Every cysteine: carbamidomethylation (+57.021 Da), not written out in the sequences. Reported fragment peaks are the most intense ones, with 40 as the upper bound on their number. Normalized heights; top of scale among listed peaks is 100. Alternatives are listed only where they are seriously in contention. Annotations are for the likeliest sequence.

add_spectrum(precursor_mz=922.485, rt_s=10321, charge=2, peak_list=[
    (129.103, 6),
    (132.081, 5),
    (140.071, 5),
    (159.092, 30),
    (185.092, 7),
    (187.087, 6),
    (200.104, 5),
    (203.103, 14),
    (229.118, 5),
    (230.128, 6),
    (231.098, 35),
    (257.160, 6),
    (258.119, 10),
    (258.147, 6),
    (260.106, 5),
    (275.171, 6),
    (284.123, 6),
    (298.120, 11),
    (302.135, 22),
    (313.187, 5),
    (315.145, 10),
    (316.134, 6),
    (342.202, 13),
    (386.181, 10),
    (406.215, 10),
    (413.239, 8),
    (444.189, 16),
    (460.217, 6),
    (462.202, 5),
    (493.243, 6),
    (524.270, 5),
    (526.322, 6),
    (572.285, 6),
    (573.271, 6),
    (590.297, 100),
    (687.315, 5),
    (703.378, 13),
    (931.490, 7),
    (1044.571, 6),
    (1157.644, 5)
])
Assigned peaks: 275.171 is y2; 406.215 is y3; 493.243 is y4; 590.297 is y5; 703.378 is y6; 931.490 is y8; 1044.571 is y9; 231.098 is b2; 302.135 is b3; 687.315 is b6; 129.103 is y1-H2O; 257.160 is y2-H2O; 258.147 is y2-NH3; 572.285 is y5-H2O; 573.271 is y5-NH3; 284.123 is b3-H2O; 203.103 is a2; 185.092 is internal PS; 200.104 is internal QA; 229.118 is internal LD; 260.106 is internal MQ; 298.120 is internal PSM-H2O; 313.187 is internal QAL; 315.145 is internal WQ; 316.134 is internal PSM; 342.202 is internal LLD; 386.181 is internal AWQ; 413.239 is internal ALLD; 444.189 is internal PSMQ; 159.092 is imm(W)
Plausible peptides:
  TEAWQALLDIIPSMQK 99%
PTMs: none
Chemical formula: C83H134N20O25S
Monoisotopic mass: 1842.9550 Da
Share of listed intensity explained: 87%
From protein: Porphyrin biosynthesis protein (hemY, B4F1X0)
Location: 200-215
Order not fixed by the main ion series: T1-E2, W4-A6, D9-I10, Q15-K16

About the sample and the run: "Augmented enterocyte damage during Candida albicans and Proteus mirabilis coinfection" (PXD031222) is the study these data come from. Organisms in this study: Candida albicans and Proteus mirabilis HI4320. Sample details: strain: HI4320; medium: KBM cell culture medium; treatment: none (unconditioned medium); time: 5 h. Digested with trypsin. The instrument was Q Exactive HF.